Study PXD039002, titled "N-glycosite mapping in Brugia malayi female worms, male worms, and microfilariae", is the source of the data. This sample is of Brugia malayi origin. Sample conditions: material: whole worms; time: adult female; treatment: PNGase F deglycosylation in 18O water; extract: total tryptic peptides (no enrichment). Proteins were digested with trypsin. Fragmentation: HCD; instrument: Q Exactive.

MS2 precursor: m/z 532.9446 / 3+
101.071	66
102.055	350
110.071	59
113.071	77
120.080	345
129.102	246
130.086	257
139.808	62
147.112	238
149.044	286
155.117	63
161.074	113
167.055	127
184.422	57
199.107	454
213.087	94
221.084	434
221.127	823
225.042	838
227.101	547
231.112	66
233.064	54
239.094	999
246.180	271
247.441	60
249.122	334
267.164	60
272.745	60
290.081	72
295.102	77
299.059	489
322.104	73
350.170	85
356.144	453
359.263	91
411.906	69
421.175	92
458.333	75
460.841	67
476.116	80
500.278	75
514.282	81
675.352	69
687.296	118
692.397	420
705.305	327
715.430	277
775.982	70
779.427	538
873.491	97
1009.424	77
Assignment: TFTPEEISSM(+15.99)VLVK
How sure: high, 99%
Lower-ranked matches: none
Modifications: oxidation on M10
Molecular formula: C71H117N15O24S
Intensity explained: 48%
Bond coverage: 9 of 13
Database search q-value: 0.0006
Residues whose order the peaks leave open: T1-F2, P4-E6, S9-M10
Fragment ions:
y1 +K: 147.112
y2 +V: 246.180
y3 +L: 359.263
y4 +V: 458.333
y6 +SM(+15.99): 692.397
y7 +S: 779.427
b2 +TF: 249.122
b3 +T: 350.170
b6 +PEE: 705.305
y1-H2O: 129.102
y1-NH3: 130.086
y7-CH4SO: 715.430
b2-H2O: 231.112
b6-H2O: 687.296
a2: 221.127
SSM(+15.99) internal: 322.104
PEE internal: 356.144
SSM(+15.99)V internal: 421.175
imm E: 102.055
imm F: 120.080